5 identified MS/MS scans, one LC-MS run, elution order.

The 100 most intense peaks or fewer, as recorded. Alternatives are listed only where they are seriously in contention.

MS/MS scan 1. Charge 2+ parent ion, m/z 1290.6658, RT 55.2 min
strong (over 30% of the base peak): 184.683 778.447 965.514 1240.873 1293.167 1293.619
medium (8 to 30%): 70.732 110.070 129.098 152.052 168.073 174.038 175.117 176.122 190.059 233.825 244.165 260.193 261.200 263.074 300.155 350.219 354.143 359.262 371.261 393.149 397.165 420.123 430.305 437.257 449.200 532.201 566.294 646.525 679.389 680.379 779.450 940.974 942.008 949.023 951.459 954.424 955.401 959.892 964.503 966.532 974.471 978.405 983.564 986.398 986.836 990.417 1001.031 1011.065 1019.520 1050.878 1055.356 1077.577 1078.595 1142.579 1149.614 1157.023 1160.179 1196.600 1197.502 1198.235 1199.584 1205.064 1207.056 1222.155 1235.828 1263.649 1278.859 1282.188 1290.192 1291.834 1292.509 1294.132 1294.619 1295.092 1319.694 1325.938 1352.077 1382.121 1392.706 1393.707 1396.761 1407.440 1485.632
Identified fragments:
y2 +LK: 260.193
y3 +V: 359.262
y4 +A: 430.305
b3 +VLH: 350.219
b4 +S: 437.257
b5 +E: 566.294
b6 +L: 679.389
b7 +V: 778.447
b9 +GE: 964.503
b10 +I: 1077.577
b12 +AD: 1263.649
b13 +E: 1392.706
prec-NH3^2+: 1282.188
immonium H: 110.070
b7 M+1: 779.450
b13 M+1: 1393.707
First choice: VLHSELVGEIADEPNYEAALAVLK (prob. 0.99)
Precursor mass error: -12.1 ppm

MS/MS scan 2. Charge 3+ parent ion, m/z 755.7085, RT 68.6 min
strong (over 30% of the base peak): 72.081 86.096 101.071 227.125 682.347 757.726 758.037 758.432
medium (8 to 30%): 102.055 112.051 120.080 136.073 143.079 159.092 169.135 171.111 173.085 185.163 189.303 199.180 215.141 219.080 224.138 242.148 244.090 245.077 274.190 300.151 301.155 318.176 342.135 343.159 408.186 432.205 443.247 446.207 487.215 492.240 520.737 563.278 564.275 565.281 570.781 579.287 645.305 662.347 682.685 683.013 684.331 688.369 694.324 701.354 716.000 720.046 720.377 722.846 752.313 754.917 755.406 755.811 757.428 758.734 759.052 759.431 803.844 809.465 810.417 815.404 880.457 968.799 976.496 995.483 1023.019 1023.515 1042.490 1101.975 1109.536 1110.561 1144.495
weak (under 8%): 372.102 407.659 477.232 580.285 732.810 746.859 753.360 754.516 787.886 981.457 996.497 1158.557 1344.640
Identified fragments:
y4: 492.240
y5 +A: 563.278
y6 +V: 662.347
y8 +AF: 880.457
y9 +D: 995.483
b7: 815.404
b10^2+ +QDV: 579.287
b6-NH3^2+: 343.159
b10-NH3^2+: 570.781
a1: 102.055
a2: 215.141
immonium V: 72.081
immonium L/I: 86.096
immonium Q: 101.071
immonium F: 120.080
First choice: ELSKDEIQDVIDAFVASTER (prob. 0.90)
Precursor mass error: -6.0 ppm

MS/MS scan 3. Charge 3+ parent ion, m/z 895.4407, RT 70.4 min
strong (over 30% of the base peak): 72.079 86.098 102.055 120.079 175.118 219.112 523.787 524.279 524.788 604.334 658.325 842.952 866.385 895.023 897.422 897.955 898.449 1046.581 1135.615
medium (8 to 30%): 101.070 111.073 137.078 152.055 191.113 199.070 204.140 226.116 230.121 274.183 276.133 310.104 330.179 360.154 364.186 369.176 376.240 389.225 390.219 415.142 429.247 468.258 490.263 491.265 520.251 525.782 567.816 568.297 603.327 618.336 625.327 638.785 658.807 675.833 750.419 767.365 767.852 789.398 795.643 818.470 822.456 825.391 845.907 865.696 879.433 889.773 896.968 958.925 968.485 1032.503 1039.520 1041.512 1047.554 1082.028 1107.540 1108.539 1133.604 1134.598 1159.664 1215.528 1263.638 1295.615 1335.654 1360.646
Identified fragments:
y1 +R: 175.118
y2 +V: 274.183
y4 +DT: 490.263
y6 +FI: 750.419
y9 +PQA: 1046.581
y9^2+: 523.787
y10 +S: 1133.604
y14^2+: 789.398
y18^2+: 1041.512
b2 +FA: 219.112
b3 +G: 276.133
b4 +I: 389.225
b6 +DV: 603.327
b10: 1107.540
b12 +VE: 1335.654
y18-H2O^2+: 1032.503
y19-H2O^2+: 1082.028
prec-NH3^3+: 889.773
immonium V: 72.079
immonium L/I: 86.098
immonium Q: 101.070
immonium E: 102.055
immonium F: 120.079
y10 M+1: 1134.598
First choice: FAGIDVFDIEVESESPQAFIDTVR (prob. 0.90)
Precursor mass error: -0.5 ppm

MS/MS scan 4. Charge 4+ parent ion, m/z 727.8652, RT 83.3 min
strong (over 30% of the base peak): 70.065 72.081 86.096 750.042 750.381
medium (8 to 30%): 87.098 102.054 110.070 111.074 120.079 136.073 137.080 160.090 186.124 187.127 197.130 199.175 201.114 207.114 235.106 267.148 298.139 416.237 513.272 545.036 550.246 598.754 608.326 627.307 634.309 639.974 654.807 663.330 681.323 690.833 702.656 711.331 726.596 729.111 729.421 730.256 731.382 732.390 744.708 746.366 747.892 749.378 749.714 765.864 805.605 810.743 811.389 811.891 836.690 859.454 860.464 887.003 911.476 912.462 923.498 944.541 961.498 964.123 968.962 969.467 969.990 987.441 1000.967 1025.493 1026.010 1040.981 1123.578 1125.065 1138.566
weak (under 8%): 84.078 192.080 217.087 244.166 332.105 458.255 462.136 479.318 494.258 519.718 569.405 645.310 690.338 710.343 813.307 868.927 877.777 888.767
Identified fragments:
y5: 627.307
y9: 987.441
y12^2+ +LAH: 654.807
y13^2+ +A: 690.338
y15^2+ +EL: 811.389
y18^2+ +DSL: 968.962
y19^2+ +I: 1025.493
y21^2+ +PV: 1123.578
y21^3+: 749.378
b2 +FS: 235.106
b5 +SDL: 550.246
b6 +L: 663.330
b8 +PV: 859.454
b18^2+: 961.498
y13-H2O^2+: 681.323
b6-H2O: 645.310
a2: 207.114
immonium P: 70.065
immonium V: 72.081
immonium L/I: 86.096
immonium E: 102.054
immonium H: 110.070
immonium F: 120.079
immonium L/I M+1: 87.098
y21^3+ M+1: 749.714
y21^3+ M+2: 750.042
y21^3+ M+3: 750.381
y15^2+ M+1: 811.891
b8 M+1: 860.464
y18^2+ M+1: 969.467
First choice: FSSDLLPVIDSLELALAHSSADDEHVK (prob. 0.90)
Precursor mass error: -6.4 ppm

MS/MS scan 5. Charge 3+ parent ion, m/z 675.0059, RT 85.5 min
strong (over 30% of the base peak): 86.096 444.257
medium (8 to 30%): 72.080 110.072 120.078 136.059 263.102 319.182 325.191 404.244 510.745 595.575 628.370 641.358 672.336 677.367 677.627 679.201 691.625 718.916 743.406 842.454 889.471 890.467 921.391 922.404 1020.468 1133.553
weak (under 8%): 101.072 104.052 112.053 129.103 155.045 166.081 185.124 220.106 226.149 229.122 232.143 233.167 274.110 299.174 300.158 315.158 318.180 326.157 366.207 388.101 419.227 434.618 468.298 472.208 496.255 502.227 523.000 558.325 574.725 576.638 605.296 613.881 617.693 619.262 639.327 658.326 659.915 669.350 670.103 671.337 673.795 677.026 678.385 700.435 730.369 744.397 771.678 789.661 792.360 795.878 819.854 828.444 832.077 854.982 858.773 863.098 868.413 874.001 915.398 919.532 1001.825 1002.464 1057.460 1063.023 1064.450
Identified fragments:
y4: 444.257
y6 +AI: 628.370
y7 +D: 743.406
y8 +F: 890.467
b3 +LGF: 318.180
b7: 792.360
b8 +E: 921.391
b9 +V: 1020.468
b10 +I: 1133.553
b9-H2O: 1002.464
immonium V: 72.080
immonium L/I: 86.096
immonium M: 104.052
immonium F: 120.078
First choice: LGFMDDLEVIFDAIPATR (prob. 0.90)
Precursor mass error: -8.6 ppm

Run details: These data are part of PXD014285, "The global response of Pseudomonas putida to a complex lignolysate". organism=Pseudomonas putida KT2440. Sample details: strain: KT2440; material: cell pellet; time: 10 hours. Protein cleavage by trypsin. The spectra were recorded on 6550 iFunnel Q-TOF LC/MS.